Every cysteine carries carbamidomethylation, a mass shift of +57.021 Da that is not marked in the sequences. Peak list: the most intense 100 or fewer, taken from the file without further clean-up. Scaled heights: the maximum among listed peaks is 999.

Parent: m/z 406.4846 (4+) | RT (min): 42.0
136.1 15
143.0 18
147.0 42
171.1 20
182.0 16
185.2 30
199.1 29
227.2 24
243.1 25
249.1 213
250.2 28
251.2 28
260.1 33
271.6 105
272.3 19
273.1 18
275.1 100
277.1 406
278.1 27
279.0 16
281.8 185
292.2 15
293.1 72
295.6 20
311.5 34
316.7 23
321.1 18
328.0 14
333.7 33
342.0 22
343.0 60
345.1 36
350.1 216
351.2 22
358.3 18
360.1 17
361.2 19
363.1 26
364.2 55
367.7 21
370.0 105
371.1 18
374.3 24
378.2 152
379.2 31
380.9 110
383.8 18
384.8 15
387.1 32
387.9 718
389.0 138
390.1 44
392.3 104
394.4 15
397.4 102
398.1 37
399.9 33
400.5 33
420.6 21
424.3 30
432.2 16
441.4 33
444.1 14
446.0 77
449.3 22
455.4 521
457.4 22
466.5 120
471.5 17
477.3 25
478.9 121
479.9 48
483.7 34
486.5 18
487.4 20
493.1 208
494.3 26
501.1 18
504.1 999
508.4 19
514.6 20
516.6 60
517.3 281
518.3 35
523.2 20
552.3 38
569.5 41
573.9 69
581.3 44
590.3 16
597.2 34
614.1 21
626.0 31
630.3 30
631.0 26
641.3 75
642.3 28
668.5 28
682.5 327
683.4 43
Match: LLHLIWIHAEHLAG 99%
Mods: none | Share of listed intensity explained: 36% | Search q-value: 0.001 | Measured neutral mass: 1621.909 Da | Specificity: one end was not made by the enzyme | Order taken from the database: W6-E10, A13-G14
Assignments:
147.0  y2
260.1  y3
397.4  y4
517.3  y9++
466.5  y12+++
504.1  y13+++
227.2  b2
364.2  b3
477.3  b4
682.5  b11++
455.4  b11+++
493.1  b12+++

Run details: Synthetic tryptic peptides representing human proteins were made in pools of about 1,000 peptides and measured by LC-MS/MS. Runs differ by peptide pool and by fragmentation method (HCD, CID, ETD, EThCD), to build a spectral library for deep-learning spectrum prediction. Conditions of this sample: run type: standard; material: synthetic tryptic peptide pool. Instrument: Orbitrap Fusion ETD (fragmentation by CID). MS2 resolution: low (0.5 m/z tolerance). The sample consists of synthetic peptides.